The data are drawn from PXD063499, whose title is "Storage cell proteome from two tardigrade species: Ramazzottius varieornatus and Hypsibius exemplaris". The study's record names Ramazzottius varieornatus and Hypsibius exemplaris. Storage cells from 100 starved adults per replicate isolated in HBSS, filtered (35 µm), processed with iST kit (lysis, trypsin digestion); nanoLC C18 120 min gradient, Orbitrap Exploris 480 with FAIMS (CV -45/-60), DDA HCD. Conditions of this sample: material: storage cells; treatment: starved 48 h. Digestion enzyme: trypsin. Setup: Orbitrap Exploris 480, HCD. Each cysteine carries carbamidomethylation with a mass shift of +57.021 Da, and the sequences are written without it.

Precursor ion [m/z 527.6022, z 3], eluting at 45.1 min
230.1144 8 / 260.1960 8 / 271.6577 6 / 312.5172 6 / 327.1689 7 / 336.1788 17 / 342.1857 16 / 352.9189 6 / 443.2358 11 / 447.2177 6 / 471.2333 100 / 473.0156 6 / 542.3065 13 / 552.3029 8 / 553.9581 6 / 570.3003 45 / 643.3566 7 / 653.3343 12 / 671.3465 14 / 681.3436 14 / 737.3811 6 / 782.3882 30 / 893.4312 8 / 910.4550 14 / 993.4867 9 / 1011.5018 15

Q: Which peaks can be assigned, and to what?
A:
  260.1960 y2
  552.3029 y4
  681.3436 y5
  782.3882 y6
  910.4550 y7
  1011.5018 y8
  342.1857 b3
  471.2333 b4
  570.3003 b5
  671.3465 b6
  336.1788 b6++
  893.4312 y7-NH3
  447.2177 y7-NH3++
  993.4867 y8-H2O
  653.3343 b6-H2O
  327.1689 b6-H2O++
  443.2358 a4
  542.3065 a5
  643.3566 a6
  230.1144 internal-TQ

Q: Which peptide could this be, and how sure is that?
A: RGQEVTQTEEYLK
Est. probability: 99%
Other contenders: none close

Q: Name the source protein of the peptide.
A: Medium-chain acyl-CoA ligase ACSF2, mitochondrial (BV898_15908, A0A9X6RL08, Hypsibius exemplaris), residues 419 to 431.

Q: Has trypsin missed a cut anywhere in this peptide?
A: It contains 1, located after R1.

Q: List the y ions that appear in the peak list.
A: y2, y4, y5, y6, y7 and y8.